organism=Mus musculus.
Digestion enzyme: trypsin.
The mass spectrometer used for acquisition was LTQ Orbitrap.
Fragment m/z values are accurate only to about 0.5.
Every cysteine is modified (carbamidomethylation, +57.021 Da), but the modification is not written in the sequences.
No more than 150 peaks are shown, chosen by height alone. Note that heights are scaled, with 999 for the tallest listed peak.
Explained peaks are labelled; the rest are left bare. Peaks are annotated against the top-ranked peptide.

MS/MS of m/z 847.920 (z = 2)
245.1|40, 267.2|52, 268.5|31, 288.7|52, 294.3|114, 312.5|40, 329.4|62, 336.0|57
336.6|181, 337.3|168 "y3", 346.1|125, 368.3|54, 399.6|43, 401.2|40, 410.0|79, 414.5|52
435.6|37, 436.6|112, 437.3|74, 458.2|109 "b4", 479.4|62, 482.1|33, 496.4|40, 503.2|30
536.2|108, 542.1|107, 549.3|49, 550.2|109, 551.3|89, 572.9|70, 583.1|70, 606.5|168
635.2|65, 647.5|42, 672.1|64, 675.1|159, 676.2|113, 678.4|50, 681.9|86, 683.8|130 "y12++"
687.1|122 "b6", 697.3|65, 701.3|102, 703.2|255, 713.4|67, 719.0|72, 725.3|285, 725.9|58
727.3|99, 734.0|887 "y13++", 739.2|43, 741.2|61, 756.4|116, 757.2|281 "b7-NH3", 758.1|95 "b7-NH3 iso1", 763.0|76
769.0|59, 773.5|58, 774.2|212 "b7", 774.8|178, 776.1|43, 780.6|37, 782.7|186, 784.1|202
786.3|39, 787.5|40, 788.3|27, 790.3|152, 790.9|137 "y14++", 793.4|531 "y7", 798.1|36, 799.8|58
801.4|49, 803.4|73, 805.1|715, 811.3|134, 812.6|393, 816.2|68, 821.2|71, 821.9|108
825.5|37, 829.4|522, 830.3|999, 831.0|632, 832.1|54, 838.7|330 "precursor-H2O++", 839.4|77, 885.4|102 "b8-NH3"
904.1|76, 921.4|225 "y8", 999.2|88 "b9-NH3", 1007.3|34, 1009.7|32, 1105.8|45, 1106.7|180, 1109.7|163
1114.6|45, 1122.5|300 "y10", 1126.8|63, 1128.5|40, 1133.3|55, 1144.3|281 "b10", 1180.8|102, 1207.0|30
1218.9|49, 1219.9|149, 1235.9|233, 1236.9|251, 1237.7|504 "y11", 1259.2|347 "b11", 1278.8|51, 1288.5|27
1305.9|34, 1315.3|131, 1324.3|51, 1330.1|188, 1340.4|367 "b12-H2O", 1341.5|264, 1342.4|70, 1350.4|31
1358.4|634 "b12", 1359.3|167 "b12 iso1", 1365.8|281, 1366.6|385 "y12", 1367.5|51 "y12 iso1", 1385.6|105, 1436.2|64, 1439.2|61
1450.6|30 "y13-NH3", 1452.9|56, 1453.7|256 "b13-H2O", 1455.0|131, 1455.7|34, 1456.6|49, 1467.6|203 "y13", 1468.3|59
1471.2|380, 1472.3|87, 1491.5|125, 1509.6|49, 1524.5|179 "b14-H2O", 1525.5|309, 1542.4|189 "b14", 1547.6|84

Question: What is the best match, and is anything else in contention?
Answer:
  NLTEDNSQNQDVIAK(+6) | 99%

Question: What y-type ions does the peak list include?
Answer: y3, y7, y8, y10, y11, y12, y13 and y14.

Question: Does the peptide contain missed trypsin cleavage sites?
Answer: There are none.

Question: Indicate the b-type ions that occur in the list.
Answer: b4, b6, b7, b10, b11, b12 and b14.